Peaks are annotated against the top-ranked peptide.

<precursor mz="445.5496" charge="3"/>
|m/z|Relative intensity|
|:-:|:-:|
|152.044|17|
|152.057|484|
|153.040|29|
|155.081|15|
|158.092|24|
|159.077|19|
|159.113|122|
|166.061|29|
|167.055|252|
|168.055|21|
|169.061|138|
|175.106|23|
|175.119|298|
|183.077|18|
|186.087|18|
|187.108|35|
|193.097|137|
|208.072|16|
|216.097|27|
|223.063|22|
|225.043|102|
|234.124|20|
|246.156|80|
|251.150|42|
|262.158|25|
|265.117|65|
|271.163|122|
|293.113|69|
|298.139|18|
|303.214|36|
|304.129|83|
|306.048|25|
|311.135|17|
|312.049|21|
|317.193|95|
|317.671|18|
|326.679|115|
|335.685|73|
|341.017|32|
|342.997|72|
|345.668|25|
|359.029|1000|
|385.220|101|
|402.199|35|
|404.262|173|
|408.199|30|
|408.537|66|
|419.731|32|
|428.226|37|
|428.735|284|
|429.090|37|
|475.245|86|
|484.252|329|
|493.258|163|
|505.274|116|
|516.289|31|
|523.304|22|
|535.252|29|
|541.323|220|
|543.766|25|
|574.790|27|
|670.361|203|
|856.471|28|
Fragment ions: 175.119 [y1 +R], 303.214 [y2 +K], 404.262 [y3 +T], 541.323 [y4 +H], 271.163 [y4^2+], 670.361 [y5 +E], 335.685 [y5^2+], 385.220 [y6^2+ +V], 856.471 [y7 +S], 428.735 [y7^2+], 493.258 [y8^2+ +E], 574.790 [y9^2+ +Y], 158.092 [y1-NH3], 523.304 [y4-H2O], 262.158 [y4-H2O^2+], 326.679 [y5-H2O^2+], 419.731 [y7-H2O^2+], 484.252 [y8-H2O^2+], 169.061 [b2-H2O], 159.077 [a2], 159.113 [int. SV-CO], 187.108 [int. SV], 265.117 [int. YE-CO], 293.113 [int. YE]
Ranked matches:
1) EGYESVEHTKR	0.99
Modified residues: none; Share of listed intensity explained: 46%; Backbone bonds with an ion: 9 of 10; From protein: Sarcosine oxidase, alpha subunit family (SPO2345, Q5LQY7); Neutral mass: 1333.627 Da; Order not shown by the fragments: E1-G2

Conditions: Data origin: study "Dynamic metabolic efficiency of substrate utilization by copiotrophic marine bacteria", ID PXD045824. Species listed for the study: Alteromonas macleodii and Ruegeria pomeroyi DSS-3. Conditions of this sample: strain: DSS-3; material: cells; medium: glucose + acetate. The protease here was trypsin. Recorded on Orbitrap Fusion.